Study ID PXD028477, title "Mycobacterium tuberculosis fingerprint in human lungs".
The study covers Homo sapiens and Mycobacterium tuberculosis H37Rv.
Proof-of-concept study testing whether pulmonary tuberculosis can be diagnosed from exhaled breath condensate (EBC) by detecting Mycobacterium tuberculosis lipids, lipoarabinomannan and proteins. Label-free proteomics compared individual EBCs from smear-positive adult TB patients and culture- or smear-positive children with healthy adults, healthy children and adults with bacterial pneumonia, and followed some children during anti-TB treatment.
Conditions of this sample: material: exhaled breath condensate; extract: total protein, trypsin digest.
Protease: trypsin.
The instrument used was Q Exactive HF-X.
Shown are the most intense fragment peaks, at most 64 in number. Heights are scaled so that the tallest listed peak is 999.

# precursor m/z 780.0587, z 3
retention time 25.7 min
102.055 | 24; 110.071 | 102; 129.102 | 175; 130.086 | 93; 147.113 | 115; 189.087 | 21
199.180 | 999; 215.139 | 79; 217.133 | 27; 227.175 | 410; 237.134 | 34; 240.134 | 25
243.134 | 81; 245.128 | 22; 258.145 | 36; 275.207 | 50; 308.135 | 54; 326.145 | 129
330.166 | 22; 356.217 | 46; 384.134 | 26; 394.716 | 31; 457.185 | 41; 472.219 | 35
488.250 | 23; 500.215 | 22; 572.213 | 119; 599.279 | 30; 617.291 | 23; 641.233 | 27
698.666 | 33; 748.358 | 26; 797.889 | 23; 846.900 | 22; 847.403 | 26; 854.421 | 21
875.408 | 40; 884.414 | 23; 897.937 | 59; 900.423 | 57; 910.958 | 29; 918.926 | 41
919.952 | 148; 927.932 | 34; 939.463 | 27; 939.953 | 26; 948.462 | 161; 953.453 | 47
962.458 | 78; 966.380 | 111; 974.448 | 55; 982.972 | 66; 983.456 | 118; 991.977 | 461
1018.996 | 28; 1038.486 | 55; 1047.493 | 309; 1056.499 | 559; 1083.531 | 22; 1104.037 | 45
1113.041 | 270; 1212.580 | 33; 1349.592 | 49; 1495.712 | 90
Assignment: ILESGPFVSCVKKTSHM(+15.99)DCIK
Probability correct: 0.85
Next best: ILESGPFVSCVKKTSH(+15.99)MDCIK, 0.05
Calculated mass: 2337.1531 Da | From protein: Serotransferrin (TF, Q29443) | Taxon: Bos taurus | Measured neutral mass: 2337.154 Da | Order taken from the database: P6-F7, S9-I20
Matched peaks, assuming the first:
y1: 147.113
y13: 1495.712
y13²⁺: 748.358
y14²⁺: 797.889
y16²⁺: 919.952
y17²⁺: 948.462
y18²⁺: 991.977
y19²⁺: 1056.499
y20²⁺: 1113.041
b2: 227.175
b3: 356.217
y1-H2O: 129.102
y1-NH3: 130.086
y17-H2O²⁺: 939.463
y17-NH3²⁺: 939.953
y18-H2O²⁺: 982.972
y18-NH3²⁺: 983.456
y19-H2O²⁺: 1047.493
y20-H2O²⁺: 1104.037
a2: 199.180
int TS: 189.087
int LE-CO: 215.139
int PF-CO: 217.133
int LE: 243.134
int PF: 245.128
int TSH-H2O: 308.135
int TSH: 326.145
int LES: 330.166
immonium E: 102.055
immonium H: 110.071